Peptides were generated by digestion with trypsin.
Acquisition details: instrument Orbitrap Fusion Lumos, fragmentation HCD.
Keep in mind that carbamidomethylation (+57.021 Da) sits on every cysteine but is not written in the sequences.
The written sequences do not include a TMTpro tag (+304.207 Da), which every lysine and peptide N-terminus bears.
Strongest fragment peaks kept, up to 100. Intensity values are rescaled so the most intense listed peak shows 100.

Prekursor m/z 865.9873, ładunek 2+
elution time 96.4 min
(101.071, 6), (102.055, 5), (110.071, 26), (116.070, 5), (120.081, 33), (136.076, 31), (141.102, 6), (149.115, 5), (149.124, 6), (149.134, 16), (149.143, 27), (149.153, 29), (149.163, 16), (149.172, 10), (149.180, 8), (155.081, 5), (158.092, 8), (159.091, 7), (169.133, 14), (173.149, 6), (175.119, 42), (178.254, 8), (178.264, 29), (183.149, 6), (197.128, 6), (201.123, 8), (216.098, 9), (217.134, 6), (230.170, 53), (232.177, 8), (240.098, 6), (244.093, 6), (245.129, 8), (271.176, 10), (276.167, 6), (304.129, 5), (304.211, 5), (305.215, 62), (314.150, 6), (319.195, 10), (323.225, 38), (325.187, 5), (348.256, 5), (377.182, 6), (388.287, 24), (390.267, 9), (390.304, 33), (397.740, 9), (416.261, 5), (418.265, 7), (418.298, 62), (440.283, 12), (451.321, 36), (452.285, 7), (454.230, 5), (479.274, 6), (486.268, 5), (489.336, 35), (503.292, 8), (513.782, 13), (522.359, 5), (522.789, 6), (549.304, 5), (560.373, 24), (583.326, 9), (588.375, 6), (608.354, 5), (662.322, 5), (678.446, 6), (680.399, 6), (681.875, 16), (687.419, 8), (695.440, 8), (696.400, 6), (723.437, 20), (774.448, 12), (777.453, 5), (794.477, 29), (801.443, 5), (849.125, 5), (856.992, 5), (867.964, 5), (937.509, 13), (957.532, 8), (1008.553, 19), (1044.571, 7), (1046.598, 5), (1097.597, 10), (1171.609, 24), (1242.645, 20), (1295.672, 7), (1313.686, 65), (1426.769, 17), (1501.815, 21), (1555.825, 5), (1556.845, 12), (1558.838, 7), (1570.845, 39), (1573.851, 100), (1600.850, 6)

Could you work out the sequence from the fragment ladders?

Given a precursor m/z of 865.9873 and a charge of 2+, the neutral mass equals 1729.960 Da.

y ions in order from the C-terminus, measured from water plus a proton (19.018):
y1 175.119: +156.101 = R
y3 416.261: +241.142 = a gap that fits L/I + Q (order open)
y4 503.292: +87.031 = S
y6 687.419: +184.127 = a gap that fits A + L/I (order open)
y7 774.448: +87.029 = S
y8 937.509: +163.061 = Y
y9 1008.553: +71.044 = A
y10 1171.609: +163.056 = Y
y11 1242.645: +71.036 = A
y12 1313.686: +71.041 = A
Subtract the last y ion from the whole peptide (MH+): 417.28 = L/I with the terminal +304.21

b ladder from the N-terminus, baseline proton = 1.007:
b1 418.298: +417.291 = L/I with the terminal +304.21
b2 489.336: +71.038 = A
b3 560.373: +71.037 = A
b4 723.437: +163.064 = Y
b5 794.477: +71.040 = A
b6 957.532: +163.055 = Y
b7 1044.571: +87.039 = S

Sequence with mass gaps: LAAYAYS[gap 184.127]S[gap 241.142]R. Read L as L or I.

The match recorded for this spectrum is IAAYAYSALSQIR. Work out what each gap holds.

184.127 = AL (calculated 184.121)
241.142 = QI (calculated 241.143)
Its calculated mass is 1729.969 Da, and the precursor gives 1729.960.

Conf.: probable
Fragment assignments: 101.071 -> Q immonium, 136.076 -> Y immonium, 158.092 -> y1-NH3, 175.119 -> y1, 271.176 -> y2-NH3, 305.215 -> intact tag, 377.182 -> int(AAYA), 390.304 -> a1, 416.261 -> y3, 418.298 -> b1, 486.268 -> y4-NH3, 489.336 -> b2, 503.292 -> y4, 560.373 -> b3, 687.419 -> y6, 695.440 -> a4, 723.437 -> b4, 774.448 -> y7, 794.477 -> b5, 856.992 -> precursor-H2O++, 937.509 -> y8, 957.532 -> b6, 1008.553 -> y9, 1044.571 -> b7, 1097.597 -> b8-H2O, 1171.609 -> y10, 1242.645 -> y11, 1295.672 -> y12-H2O, 1313.686 -> y12, 1426.769 -> b11-NH3, 1556.845 -> b12